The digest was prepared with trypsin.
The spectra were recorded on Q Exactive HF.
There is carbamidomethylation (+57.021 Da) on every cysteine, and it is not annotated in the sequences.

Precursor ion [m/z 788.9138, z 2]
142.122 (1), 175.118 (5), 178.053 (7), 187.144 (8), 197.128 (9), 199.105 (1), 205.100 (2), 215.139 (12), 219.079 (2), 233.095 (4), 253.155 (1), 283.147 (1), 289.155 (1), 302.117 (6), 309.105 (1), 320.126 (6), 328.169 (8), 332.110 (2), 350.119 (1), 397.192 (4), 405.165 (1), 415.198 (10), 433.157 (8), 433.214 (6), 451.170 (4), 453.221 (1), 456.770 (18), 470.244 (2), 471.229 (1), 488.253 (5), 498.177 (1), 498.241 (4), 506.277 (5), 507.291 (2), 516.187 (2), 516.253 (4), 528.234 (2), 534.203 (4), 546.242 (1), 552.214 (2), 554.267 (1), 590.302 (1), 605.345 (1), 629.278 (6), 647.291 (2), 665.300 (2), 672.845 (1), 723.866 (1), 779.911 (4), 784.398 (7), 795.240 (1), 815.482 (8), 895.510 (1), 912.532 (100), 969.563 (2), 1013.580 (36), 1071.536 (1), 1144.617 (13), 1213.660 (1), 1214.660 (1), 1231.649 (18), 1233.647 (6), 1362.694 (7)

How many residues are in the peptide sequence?
Residues: 14.

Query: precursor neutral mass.
It comes to 1575.813 Da, via (m/z − 1.00728) × 2.

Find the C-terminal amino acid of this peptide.
Arginine, written R.

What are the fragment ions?
175.118,y1 +R
506.277,y4 +SML
605.345,y5 +V
815.482,y7 +PL
912.532,y8 +P
456.770,y8++
1013.580,y9 +T
507.291,y9++
1144.617,y10 +M
1231.649,y11 +S
1362.694,y12 +M
215.139,b2 +IT
433.214,b4 +MS
665.300,b6 +MT
895.510,y8-NH3
1213.660,y11-H2O
672.845,y12-H2O++
723.866,y13-NH3++
197.128,b2-H2O
328.169,b3-H2O
415.198,b4-H2O
546.242,b5-H2O
647.291,b6-H2O
187.144,a2
779.911,precursor-H2O++
199.105,internal-TP
205.100,internal-TM-CO
219.079,internal-MS
233.095,internal-TM
302.117,internal-TMS-H2O
320.126,internal-TMS
332.110,internal-MSM-H2O
350.119,internal-MSM
451.170,internal-TMSM
1214.660,y11-H2O M+1

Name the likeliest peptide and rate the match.
ITMSMTPPLVSMLR
Assignment confidence: 99%

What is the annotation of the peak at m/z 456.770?
m/z 456.770 corresponds to y8++, i.e. the last 8 residues (PPLVSMLR), charge 2+.

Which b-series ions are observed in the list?
b2, b4 and b6.

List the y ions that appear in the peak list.
y1, y4, y5, y7, y8, y9, y10, y11 and y12.

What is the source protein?
Sll0735 protein (sll0735, P74630), residues 58 to 71.